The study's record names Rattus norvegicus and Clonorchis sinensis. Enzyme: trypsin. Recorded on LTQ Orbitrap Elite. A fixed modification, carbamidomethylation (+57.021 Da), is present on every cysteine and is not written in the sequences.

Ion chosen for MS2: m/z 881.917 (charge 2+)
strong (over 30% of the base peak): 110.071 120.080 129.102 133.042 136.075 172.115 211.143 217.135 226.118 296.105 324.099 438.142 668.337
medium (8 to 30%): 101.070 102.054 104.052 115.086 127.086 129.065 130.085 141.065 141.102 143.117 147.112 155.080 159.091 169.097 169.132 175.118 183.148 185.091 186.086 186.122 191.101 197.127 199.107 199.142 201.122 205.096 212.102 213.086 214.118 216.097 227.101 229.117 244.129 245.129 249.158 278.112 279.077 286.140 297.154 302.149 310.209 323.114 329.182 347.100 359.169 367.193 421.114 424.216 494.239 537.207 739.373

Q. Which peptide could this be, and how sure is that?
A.
  CYNVVYPQAPFGGYK (99%)

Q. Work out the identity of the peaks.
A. y1 at 147.112 | y3 at 367.193 | y4 at 424.216 | y6 at 668.337 | y7 at 739.373 | b2 at 324.099 | b3 at 438.142 | b4 at 537.207 | y1-18 at 129.102 | y1-17 at 130.085 | b3-17 at 421.114 | a1 at 133.042 | a2 at 296.105 | int. GGY at 278.112 | int. PQA at 297.154 | int. PFG at 302.149 | int. PFGG at 359.169 | imm Q at 101.070 | imm F at 120.080 | imm Y at 136.075

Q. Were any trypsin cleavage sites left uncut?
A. No site was missed.